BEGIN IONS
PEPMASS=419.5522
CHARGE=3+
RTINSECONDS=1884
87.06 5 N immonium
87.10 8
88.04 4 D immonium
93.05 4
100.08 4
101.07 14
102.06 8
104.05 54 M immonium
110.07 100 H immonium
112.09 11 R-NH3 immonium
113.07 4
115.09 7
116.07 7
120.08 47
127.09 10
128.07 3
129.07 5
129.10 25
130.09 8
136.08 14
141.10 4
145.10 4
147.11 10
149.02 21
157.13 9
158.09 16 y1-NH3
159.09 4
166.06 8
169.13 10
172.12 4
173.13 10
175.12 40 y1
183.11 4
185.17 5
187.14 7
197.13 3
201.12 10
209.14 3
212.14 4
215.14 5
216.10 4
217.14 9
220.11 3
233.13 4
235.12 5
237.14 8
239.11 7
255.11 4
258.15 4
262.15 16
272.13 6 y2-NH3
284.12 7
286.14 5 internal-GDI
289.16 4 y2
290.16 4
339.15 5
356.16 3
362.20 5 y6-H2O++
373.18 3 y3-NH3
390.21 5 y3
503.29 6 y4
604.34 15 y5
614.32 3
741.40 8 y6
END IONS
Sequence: MGDIVHTLTNR
Confidence in the match: very strong, 99%
Modifications: none
Molecular formula: C52H89N17O17S
Calculated mass: 1255.6343 Da
Bonds covered: 6 of 10
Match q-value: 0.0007
Precursor neutral mass: 1255.635 Da

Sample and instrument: Digestion enzyme: trypsin. The spectra were recorded with HCD fragmentation.